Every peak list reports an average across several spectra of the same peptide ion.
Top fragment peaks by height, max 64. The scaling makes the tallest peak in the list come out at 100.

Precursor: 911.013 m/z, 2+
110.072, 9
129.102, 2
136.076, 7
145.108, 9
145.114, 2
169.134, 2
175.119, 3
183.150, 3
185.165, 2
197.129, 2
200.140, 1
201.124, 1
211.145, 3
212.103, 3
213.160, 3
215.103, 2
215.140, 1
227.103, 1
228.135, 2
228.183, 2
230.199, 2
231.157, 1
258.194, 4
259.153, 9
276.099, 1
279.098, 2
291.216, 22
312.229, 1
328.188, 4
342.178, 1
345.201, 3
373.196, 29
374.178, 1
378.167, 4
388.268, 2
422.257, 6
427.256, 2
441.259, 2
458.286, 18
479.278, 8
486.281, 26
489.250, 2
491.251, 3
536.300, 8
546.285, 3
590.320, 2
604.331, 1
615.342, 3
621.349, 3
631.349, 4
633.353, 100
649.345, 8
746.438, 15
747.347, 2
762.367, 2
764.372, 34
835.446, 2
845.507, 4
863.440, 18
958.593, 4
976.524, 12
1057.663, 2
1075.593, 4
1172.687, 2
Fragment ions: 291.216: y1, 422.257: y2, 479.278: y3, 536.300: y4, 633.353: y5, 746.438: y6, 845.507: y7, 958.593: y8, 1057.663: y9, 1172.687: y10, 259.153: b1, 373.196: b2, 486.281: b3, 649.345: b4, 764.372: b5, 863.440: b6, 976.524: b7, 1075.593: b8, 747.347: b5-NH3, 231.157: a1, 345.201: a2, 458.286: a3, 621.349: a4, 835.446: a6, 183.150: IP-CO internal, 185.165: VL-CO internal, 200.140: NI-CO internal, 211.145: IP internal, 212.103: PGG internal, 213.160: VL internal, 215.103: DV internal, 228.135: NI internal, 279.098: YD internal, 312.229: VLV internal, 328.188: DVL internal, 378.167: YDV internal, 427.256: DVLV internal, 491.251: IYDV internal, 136.076: imm. Y, 145.108: intact tag
Peptide: [+144.1021]-NNIYDVLVIPGGMK[+144.1021] (confidence 99%)
Chemical formula: C77[13C]6H137N19[15N]2O22S; Calculated monoisotopic mass: 1820.0110 Da; Share of listed intensity explained: 88%; Bonds covered: 13 of 13; Order not fixed by the main ion series: none

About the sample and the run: The biological material was derived from Plasmodium falciparum. MS/MS fragmentation: HCD.